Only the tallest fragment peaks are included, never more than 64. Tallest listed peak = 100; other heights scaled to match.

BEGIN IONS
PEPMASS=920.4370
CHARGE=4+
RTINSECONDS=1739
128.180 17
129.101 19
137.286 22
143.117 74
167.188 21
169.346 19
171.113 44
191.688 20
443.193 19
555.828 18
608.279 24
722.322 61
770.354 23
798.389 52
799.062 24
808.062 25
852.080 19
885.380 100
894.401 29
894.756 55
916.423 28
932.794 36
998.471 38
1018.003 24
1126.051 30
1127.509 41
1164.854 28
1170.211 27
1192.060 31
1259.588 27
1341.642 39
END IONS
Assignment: AVTDSDTEVRHDRENKPGVSNLMEIYNC[+71.0371]TTGR
Estimated confidence: less likely, 35%
Explained peaks:
ion	m/z
a2	143.117
b2	171.113
y7^2	443.193
y5	608.279
y6	722.322
y7	885.380
y8	998.471
y9	1127.509
y30^3	1170.211

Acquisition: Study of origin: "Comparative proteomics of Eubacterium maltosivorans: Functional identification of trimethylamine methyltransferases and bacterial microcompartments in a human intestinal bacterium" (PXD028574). Species of origin: Eubacterium maltosivorans. Protease for the digest: trypsin. Acquisition details: instrument Orbitrap Exploris 480, fragmentation HCD.